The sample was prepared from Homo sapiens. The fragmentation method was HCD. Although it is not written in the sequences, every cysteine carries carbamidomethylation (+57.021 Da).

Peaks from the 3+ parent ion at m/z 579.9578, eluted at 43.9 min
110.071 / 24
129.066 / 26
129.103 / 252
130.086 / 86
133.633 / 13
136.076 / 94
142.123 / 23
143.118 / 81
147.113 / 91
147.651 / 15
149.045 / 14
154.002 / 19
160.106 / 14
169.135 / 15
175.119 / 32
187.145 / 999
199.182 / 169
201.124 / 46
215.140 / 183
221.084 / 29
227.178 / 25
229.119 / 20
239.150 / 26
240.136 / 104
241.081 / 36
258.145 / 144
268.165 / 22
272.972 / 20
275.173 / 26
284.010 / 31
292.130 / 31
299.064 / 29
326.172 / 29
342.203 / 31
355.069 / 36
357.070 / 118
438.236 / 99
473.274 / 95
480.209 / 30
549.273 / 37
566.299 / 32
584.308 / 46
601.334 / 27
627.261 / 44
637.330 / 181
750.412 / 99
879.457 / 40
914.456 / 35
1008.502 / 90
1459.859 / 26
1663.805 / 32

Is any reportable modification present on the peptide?
Modifications to report: none.

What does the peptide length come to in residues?
Length: 14 residues.

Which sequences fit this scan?
TLEEEKEELAQYQK
Confidence: confident, 99%
Alternative assignments: nothing close

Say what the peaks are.
y1-18 129.103, y1-17 130.086, Imm-Y 136.076, y1 147.113, a2 187.145, b2 215.140, y2-17 258.145, y2 275.173, int(QY) 292.130, b3-18 326.172, y3 438.236, y4-17 549.273, y4 566.299, y5 637.330, y6 750.412, y7 879.457, y8 1008.502

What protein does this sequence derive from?
Structural maintenance of chromosomes protein 3 (SMC3, Q9UQE7), residues 202 to 215.

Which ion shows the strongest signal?
Peak m/z 187.145 -> a2: the first 2 residues (TL), charge 1+, minus CO.

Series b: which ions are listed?
b2.